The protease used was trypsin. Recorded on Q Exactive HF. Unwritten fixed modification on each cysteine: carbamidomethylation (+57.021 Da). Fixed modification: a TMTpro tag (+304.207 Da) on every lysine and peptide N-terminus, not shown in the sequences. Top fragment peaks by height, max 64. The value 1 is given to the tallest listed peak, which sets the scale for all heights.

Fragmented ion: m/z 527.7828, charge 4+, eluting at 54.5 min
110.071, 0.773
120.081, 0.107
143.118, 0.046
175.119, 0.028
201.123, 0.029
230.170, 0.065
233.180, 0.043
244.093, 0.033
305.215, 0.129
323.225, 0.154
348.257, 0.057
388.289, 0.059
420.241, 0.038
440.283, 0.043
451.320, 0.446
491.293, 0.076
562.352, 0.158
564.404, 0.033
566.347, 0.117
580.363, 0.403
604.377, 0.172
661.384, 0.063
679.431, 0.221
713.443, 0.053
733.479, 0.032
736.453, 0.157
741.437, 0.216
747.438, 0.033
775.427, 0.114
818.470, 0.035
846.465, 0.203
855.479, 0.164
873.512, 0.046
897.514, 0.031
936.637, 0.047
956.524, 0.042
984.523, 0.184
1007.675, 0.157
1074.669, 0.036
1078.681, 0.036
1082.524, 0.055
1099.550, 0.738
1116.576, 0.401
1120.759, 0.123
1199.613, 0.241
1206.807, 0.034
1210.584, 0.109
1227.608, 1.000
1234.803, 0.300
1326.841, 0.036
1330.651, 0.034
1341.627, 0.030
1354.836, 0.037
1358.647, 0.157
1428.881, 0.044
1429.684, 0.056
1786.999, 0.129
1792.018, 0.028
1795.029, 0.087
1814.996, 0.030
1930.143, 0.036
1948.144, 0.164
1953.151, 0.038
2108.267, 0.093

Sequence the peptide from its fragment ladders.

Precursor (4+) at m/z 527.7828: neutral mass 2107.102 Da.

We read the y series from the C-terminus, starting from water plus a proton (19.018):
y1 451.320: +432.302 = K(+304.21)
y2 580.363: +129.043 = E
y3 679.431: +99.068 = V
What remains between the final y ion and the whole peptide (MH+)? 1428.68 = an unread stretch

We read the b series from the N-terminus, starting from a proton (1.007):
b1 491.293: +490.286 = W with the terminal +304.21
b2 604.377: +113.084 = L/I
b3 741.437: +137.060 = H
b4 855.479: +114.042 = N
b5 984.523: +129.044 = E
b6 1099.550: +115.027 = D
b7 1227.608: +128.058 = Q
b8 1358.647: +131.039 = M
b9 1429.684: +71.037 = A
Subtract the last b ion from the whole peptide (MH+, less water): 660.41 = an unread stretch

Sequence matched: WLHNEDQMAVEK (theoretical mass 2107.102 Da). The steps do not tell L from I, so the letters chosen there are not shown by the ladders.

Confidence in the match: 0.99
Fragment assignments: {"b7": 1227.608, "imm H": 110.071, "b6": 1099.550, "y1": 451.320, "y2": 580.363, "a7": 1199.613, "y3": 679.431, "b3": 741.437, "b5": 984.523, "b2": 604.377, "b4": 855.479, "y2-H2O": 562.352, "b8": 1358.647, "cleaved tag": 305.215, "b7-NH3": 1210.584, "b1": 491.293, "b9": 1429.684, "b6-NH3": 1082.524, "a3": 713.443, "a5": 956.524, "a8": 1330.651, "internal NE": 244.093, "b8-NH3": 1341.627}